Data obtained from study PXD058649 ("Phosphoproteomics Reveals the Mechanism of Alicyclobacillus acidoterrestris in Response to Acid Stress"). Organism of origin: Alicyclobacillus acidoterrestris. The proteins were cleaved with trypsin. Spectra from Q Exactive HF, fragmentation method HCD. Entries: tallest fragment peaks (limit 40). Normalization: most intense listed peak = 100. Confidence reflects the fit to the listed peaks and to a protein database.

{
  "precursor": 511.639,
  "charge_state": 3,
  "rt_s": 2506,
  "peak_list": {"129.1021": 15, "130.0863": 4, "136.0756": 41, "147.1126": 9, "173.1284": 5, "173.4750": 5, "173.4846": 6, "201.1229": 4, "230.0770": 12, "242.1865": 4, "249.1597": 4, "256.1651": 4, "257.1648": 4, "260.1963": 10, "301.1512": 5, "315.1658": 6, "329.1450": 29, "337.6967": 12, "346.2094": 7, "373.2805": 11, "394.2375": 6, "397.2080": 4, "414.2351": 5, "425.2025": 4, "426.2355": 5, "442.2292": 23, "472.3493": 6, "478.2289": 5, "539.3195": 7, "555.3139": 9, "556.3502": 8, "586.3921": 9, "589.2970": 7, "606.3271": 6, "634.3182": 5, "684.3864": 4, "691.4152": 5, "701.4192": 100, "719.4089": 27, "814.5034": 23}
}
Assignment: IKSLNYLN(deam)NVLIK
Posterior probability: 0.90
Also possible: IKSLNYLNN(deam)VLIK [0.05]
PTMs: deamidation on N8; Elemental formula: C71H121N17O20; Monoisotopic mass: 1531.8974 Da; Explained intensity: 79%; Source protein: Branched-chain-amino-acid aminotransferase (ilvE, T0BM59); Taxon: Alicyclobacillus acidoterrestris; Stretches of unproven order: I1-K2, S3-N5
Explained peaks under the best match:
  129.1021 y1-18
  130.0863 y1-17
  136.0756 immonium Y
  147.1126 y1
  173.1284 int SL-28
  201.1229 int SL
  230.0770 int N(deam)N
  242.1865 b2
  260.1963 y2
  315.1658 int SLN
  329.1450 int N(deam)NV
  373.2805 y3
  442.2292 int LN(deam)NV
  472.3493 y4
  478.2289 int SLNY
  539.3195 b5-17
  556.3502 b5
  586.3921 y5
  684.3864 y6-17
  691.4152 a6
  701.4192 y6
  719.4089 b6
  814.5034 y7